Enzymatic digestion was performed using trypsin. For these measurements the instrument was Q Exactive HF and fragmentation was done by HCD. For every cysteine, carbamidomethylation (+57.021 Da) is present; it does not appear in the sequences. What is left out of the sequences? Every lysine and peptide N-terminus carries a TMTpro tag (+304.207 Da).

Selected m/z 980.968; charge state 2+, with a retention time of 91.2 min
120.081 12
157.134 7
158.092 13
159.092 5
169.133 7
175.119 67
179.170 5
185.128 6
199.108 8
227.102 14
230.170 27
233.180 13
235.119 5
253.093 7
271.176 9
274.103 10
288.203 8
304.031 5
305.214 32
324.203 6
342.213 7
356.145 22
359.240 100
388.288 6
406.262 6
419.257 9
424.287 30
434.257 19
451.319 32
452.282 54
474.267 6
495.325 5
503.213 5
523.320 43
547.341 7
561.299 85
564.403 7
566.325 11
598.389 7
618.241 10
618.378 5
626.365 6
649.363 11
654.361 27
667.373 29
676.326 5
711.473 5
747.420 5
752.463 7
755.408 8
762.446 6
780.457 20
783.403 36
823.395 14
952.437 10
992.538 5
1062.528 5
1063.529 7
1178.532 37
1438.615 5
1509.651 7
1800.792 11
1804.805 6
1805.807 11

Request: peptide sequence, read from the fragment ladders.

For the precursor at m/z 980.968 in charge state 2+, the neutral mass is 1959.921 Da.

Take water plus a proton (19.018) as the start and read the y series from the C-terminus:
y1 175.119: +156.101 = R
y2 288.203: +113.084 = L/I
y3 359.240: +71.037 = A
y4 474.267: +115.027 = D
y5 561.299: +87.032 = S
y6 676.326: +115.027 = D
y7 823.395: +147.069 = F
y8 952.437: +129.042 = E
y10 1178.532: +226.095 = a gap consistent with E + P
y12 1438.615: +260.083 = a gap consistent with E + M
y13 1509.651: +71.036 = A
Delta mass, final y ion to intact peptide (MH+): 451.28 = F with the terminal +304.21

b series, read from the N-terminus, beginning at a proton (1.007):
b1 452.282: +451.275 = F with the terminal +304.21
b2 523.320: +71.038 = A
b3 654.361: +131.041 = M
b4 783.403: +129.042 = E

Sequence with mass gaps: FAME[226.095]EFDSDALR. Read L as L or I.

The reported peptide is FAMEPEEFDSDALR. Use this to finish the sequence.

PE accounts for the 226.095 gap (calc. 226.095).
Its calculated mass is 1959.921 Da, and the precursor gives 1959.921.

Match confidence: near certain, 99%
Fragment matches: 120.08 imm(F); 157.13 int(AL-28); 158.09 y1-17; 175.12 y1; 185.13 int(AL); 199.11 int(EP-28); 227.10 int(EP); 271.18 y2-17; 274.10 int(SDA); 288.20 y2; 305.21 cleaved tag; 342.21 y3-17; 356.15 int(EPE); 359.24 y3; 424.29 a1; 452.28 b1; 474.27 y4; 495.33 a2; 503.21 int(PEEF); 523.32 b2; 561.30 y5; 618.24 int(PEEFD); 626.37 a3; 654.36 b3; 676.33 y6; 755.41 a4; 783.40 b4; 823.40 y7; 952.44 y8; 1178.53 y10; 1438.62 y12; 1509.65 y13
Likely also present: ELAEAEDVSIFK [z=2] - 451.32 y1; 547.34 b2; 598.39 y2; 618.38 b3; 711.47 y3; 747.42 b4; 1062.53 b7